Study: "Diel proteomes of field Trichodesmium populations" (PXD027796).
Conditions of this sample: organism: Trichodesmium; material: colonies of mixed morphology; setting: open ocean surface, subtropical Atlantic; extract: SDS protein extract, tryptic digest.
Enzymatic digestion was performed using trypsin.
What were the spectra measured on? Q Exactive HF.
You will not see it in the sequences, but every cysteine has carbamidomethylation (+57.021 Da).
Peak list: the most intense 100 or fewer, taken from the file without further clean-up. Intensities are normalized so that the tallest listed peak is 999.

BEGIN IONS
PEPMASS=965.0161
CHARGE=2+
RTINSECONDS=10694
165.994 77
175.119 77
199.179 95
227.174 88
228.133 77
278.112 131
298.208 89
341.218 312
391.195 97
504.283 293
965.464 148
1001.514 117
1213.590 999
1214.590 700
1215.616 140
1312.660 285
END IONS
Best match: LLNYIVPDFVHVTEGGR (0.90)
Formula: C89H137N23O25
Theoretical neutral mass: 1928.0156 Da
Mass error: +1.1 ppm
Intensity explained: 88%
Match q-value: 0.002
Identified fragments: 175.12 y1, 199.18 a2, 227.17 b2, 228.13 internal LN, 278.11 internal NY, 341.22 b3, 391.20 internal LNY, 504.28 b4, 1001.51 y9, 1213.59 y11, 1214.59 y11 13C, 1312.66 y12